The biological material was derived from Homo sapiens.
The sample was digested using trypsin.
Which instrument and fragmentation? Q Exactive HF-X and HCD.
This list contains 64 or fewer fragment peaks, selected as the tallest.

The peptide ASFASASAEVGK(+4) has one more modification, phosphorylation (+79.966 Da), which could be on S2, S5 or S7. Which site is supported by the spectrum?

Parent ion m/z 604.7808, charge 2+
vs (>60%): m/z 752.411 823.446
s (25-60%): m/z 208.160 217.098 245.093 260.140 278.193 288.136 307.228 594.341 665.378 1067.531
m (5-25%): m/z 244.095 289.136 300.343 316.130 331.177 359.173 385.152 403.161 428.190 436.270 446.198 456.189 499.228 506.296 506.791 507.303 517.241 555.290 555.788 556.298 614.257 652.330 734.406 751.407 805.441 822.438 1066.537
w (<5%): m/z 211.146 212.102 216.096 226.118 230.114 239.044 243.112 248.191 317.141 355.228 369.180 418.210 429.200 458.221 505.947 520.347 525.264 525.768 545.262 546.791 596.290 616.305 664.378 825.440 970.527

It is S2, and not S5, that fits y8 at 752.411, y9 at 823.446 and y10 at 970.527. Take y7 at 665.378, y8 at 752.411 and y9 at 823.446: this evidence fits S2 and not S7. The location is S2: AS(ph)FASASAEVGK(+4).

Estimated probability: 0.99
Matched peaks:
mz,ion
208.160,y2
212.102,internal ASA-H2O
230.114,internal ASA
239.044,b2
288.136,b3-H3PO4
307.228,y3
359.173,b4-H3PO4
436.270,y4
446.198,b5-H3PO4
507.303,y5
517.241,b6-H3PO4
555.788,precursor-H3PO4++
594.341,y6
665.378,y7
734.406,y8-H2O
752.411,y8
805.441,y9-H2O
823.446,y9
970.527,y10